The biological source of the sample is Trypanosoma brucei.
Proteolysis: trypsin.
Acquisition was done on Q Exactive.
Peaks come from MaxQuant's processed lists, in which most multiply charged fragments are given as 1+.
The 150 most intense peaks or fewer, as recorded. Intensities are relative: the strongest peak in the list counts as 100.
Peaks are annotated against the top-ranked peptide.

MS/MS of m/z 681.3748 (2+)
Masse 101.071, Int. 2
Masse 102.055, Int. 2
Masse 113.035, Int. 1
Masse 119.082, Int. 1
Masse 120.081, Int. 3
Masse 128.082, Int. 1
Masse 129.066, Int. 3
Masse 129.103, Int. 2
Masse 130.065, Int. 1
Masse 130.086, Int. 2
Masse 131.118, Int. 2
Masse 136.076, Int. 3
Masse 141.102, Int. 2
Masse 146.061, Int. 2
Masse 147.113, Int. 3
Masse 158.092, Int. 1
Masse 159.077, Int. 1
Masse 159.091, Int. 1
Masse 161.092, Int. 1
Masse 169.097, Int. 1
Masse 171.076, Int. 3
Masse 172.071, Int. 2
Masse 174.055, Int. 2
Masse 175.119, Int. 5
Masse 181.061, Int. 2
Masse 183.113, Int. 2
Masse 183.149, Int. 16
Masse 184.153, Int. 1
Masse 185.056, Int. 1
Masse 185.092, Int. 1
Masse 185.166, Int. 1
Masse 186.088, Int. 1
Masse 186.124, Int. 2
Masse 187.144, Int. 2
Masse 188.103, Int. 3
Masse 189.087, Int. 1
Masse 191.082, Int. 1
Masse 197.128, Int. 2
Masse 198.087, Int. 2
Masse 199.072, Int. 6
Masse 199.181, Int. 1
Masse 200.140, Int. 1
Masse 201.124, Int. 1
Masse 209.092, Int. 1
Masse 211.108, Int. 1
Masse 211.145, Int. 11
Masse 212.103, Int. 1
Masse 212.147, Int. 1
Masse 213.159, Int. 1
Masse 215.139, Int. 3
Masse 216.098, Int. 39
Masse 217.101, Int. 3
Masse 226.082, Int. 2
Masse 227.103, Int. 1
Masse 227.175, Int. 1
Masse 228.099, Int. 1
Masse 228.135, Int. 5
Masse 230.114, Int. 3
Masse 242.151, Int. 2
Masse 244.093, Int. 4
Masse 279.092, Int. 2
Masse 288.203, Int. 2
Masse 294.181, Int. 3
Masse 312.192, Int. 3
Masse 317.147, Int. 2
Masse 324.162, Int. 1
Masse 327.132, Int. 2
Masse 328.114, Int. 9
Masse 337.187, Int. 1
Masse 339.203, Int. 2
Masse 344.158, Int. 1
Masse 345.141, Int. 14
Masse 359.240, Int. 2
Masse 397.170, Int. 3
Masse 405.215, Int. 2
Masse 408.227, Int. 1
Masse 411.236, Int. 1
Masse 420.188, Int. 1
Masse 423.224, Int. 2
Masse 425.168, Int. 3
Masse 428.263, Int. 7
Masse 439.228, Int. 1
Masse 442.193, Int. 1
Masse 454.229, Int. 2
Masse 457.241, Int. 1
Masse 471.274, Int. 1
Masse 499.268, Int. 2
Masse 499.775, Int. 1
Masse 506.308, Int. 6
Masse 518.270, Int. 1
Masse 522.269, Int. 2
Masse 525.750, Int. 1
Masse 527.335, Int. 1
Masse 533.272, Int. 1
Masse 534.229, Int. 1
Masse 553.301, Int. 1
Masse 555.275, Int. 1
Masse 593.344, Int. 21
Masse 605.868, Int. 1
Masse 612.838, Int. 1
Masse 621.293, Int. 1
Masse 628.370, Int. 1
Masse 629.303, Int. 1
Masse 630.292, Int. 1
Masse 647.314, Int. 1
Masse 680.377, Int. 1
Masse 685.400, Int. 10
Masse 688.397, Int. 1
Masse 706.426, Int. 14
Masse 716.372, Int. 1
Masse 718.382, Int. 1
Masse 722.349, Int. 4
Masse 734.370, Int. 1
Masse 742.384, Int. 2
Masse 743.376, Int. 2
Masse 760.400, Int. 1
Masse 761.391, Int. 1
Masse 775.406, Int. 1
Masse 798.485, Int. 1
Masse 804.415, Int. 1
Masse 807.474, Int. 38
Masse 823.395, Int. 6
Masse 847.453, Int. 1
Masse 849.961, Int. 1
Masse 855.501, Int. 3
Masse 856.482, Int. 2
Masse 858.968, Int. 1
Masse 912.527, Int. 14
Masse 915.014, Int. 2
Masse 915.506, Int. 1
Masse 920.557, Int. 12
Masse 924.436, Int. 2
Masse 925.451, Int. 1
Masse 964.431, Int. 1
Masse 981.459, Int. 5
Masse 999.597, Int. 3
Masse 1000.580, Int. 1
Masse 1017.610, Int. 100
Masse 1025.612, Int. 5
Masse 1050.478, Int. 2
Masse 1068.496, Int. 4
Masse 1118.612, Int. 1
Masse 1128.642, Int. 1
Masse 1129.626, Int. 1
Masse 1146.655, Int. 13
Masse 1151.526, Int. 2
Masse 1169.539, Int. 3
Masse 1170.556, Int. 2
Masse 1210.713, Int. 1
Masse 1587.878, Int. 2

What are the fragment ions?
{"175.119": "y1 +R", "288.203": "y2 +L", "359.240": "y3 +A", "506.308": "y4 +F", "593.344": "y5 +S", "706.426": "y6 +L", "807.474": "y7 +T", "920.557": "y8 +I", "1017.610": "y9 +P", "1146.655": "y10 +E", "216.098": "b2 +TN", "345.141": "b3 +E", "442.193": "b4 +P", "555.275": "b5 +I", "158.092": "y1-NH3", "999.597": "y9-H2O", "1000.580": "y9-NH3", "1128.642": "y10-H2O", "1129.626": "y10-NH3", "198.087": "b2-H2O", "199.072": "b2-NH3", "327.132": "b3-H2O", "328.114": "b3-NH3", "425.168": "b4-NH3", "188.103": "a2", "317.147": "a3", "183.113": "int. LS-H2O", "183.149": "int. PI-CO", "187.144": "int. IT-CO", "197.128": "int. IT-H2O", "201.124": "int. LS", "209.092": "int. EP-H2O", "211.145": "int. PI", "215.139": "int. IT", "226.082": "int. NE-H2O", "227.103": "int. EP", "244.093": "int. NE", "294.181": "int. PIT-H2O", "312.192": "int. PIT", "454.229": "int. NEPI", "102.055": "E immonium", "120.081": "F immonium", "184.153": "int. PI-CO isotope", "212.147": "int. PI isotope", "217.101": "b2 isotope"}

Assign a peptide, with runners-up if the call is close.
TNEPITLSFALR
Posterior probability: 99%
Alternatives: none

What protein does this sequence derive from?
DNA sliding clamp PCNA (Tb09.160.3710, Q38F34), residues 232 to 243.

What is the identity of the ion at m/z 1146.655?
The ion y10 accounts for m/z 1146.655: the last 10 residues (EPITLSFALR), charge 1+.

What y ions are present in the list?
y1, y2, y3, y4, y5, y6, y7, y8, y9 and y10.